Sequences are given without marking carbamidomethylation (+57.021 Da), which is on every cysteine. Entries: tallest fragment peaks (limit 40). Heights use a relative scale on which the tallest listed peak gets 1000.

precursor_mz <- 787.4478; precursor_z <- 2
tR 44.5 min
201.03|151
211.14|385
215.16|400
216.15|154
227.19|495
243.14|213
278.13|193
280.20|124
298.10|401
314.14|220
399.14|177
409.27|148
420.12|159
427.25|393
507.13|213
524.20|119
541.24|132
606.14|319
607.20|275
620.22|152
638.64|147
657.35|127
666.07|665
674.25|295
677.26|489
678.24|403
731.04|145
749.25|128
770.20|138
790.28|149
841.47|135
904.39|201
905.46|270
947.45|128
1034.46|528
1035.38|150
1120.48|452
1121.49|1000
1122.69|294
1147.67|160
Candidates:
1. LIAELSK(+70.04)ELGTAMK | 90%
Modified residues: butyrylation on K7 | Molecular formula: C70H124N16O22S | Error: +0.9 ppm | Bonds covered: 10 of 13 | Taxon: Bacillus subtilis | Precursor neutral mass: 1572.881 Da
Ion assignments: 227.19 is b2, 278.13 is y2, 280.20 is b3-H2O, 298.10 is b3, 399.14 is a4, 409.27 is b4-H2O, 427.25 is b4, 507.13 is y5, 620.22 is y6, 674.25 is y12++, 731.04 is y13++, 749.25 is y7, 947.45 is y8, 1034.46 is y9, 1035.38 is y9 iso1, 1147.67 is y10

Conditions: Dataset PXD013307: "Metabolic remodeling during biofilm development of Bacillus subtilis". Biological source: Bacillus subtilis subsp. subtilis NCIB 3610 = ATCC 6051 = DSM 10. The sample: strain: NCIB 3610; material: pellicle biofilm cells; time: 28 h. Digestion protease: trypsin. The experiment used HCD for fragmentation. Fragment tolerance: 0.5 m/z.